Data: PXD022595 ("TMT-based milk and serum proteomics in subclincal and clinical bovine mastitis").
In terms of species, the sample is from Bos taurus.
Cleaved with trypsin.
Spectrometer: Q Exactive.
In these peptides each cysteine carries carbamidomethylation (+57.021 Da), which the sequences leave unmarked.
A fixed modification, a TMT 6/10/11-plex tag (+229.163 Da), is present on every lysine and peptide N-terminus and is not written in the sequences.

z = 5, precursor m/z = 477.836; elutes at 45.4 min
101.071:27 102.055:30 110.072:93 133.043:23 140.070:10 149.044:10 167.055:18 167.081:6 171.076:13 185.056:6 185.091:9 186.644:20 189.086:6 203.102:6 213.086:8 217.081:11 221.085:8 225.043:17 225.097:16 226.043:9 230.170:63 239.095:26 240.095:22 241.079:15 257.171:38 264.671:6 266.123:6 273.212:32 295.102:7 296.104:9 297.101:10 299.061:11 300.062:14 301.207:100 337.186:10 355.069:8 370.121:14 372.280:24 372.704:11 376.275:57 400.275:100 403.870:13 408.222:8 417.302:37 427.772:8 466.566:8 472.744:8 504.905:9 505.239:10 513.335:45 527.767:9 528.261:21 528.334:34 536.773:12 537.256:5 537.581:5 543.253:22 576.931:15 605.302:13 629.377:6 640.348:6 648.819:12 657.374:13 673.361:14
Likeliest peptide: AVQETDDTSHQEAACHK (confident, 99%)
Calculated mass: 2384.1432 Da | Peptide ends: one end was not made by the enzyme | Order taken from the database: none
Annotation:
101.071 27 Imm-Q
102.055 30 Imm-E
110.072 93 Imm-H
133.043 23 Imm-C(cam)
140.070 10 ?
149.044 10 ?
167.055 18 ?
167.081 6 ?
171.076 13 int(TS-H2O)
185.056 6 ?
185.091 9 ?
186.644 20 ?
189.086 6 int(TS)
203.102 6 ?
213.086 8 ?
217.081 11 int(TD)
221.085 8 ?
225.043 17 ?
225.097 16 int(SH)
226.043 9 ?
230.170 63 cleaved tag
239.095 26 ?
240.095 22 ?
241.079 15 ?
257.171 38 y2²⁺
264.671 6 ?
266.123 6 int(HQ)
273.212 32 a1
295.102 7 ?
296.104 9 ?
297.101 10 ?
299.061 11 ?
300.062 14 ?
301.207 100 b1
337.186 10 y3²⁺
355.069 8 ?
370.121 14 ?
372.280 24 a2
372.704 11 y4²⁺
376.275 57 y1
400.275 100 b2
403.870 13 y8³⁺
408.222 8 y5²⁺
417.302 37 ?
427.772 8 ?
466.566 8 y10³⁺
472.744 8 y6²⁺
504.905 9 y11³⁺
505.239 10 y11³⁺+i
513.335 45 y2
527.767 9 y7-H2O²⁺
528.261 21 y7-NH3²⁺
528.334 34 b3
536.773 12 y7²⁺
537.256 5 ?
537.581 5 ?
543.253 22 y12³⁺
576.931 15 y13³⁺
605.302 13 y8²⁺
629.377 6 a4
640.348 6 b4-NH3
648.819 12 y9²⁺
657.374 13 b4
673.361 14 y3